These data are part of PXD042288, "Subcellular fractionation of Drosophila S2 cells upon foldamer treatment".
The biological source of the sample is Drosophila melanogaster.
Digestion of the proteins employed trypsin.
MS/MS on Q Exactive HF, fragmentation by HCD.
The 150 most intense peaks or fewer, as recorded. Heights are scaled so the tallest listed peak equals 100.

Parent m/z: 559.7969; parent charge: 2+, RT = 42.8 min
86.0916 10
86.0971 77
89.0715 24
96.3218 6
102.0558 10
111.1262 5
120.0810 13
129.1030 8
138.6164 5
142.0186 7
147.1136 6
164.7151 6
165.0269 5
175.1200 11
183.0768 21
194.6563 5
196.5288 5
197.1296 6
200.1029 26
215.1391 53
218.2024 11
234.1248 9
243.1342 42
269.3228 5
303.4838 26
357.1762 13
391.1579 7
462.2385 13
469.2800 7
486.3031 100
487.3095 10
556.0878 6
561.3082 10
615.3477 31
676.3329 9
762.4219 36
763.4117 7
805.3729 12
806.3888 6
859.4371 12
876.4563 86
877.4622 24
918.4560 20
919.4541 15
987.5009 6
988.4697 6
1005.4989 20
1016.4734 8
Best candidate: LENFEPLTR (prob. 0.99)
Mods: none
Precursor mass error: +2.2 ppm
Source protein: Dynein axonemal assembly factor 1 homolog (sds22, Q9U3W5)
Position in protein: 54-62
Order not fixed by the main ion series: P6-T8
Annotated peaks: 86.0971 [immonium L/I] | 102.0558 [immonium E] | 120.0810 [immonium F] | 175.1200 [y1] | 215.1391 [a2] | 243.1342 [b2] | 357.1762 [b3] | 391.1579 [int. ENF] | 469.2800 [y4-NH3] | 486.3031 [y4] | 487.3095 [y4 13C] | 615.3477 [y5] | 762.4219 [y6] | 859.4371 [y7-NH3] | 876.4563 [y7] | 877.4622 [y7 13C] | 988.4697 [y8-NH3] | 1005.4989 [y8]
Further peaks fit a co-eluting peptide: AQLEDVWEK, charge 2, m/z 559.28; its peaks: 147.1136 [y1] | 200.1029 [b2] | 462.2385 [y3] | 676.3329 [y5] | 805.3729 [y6] | 918.4560 [y7]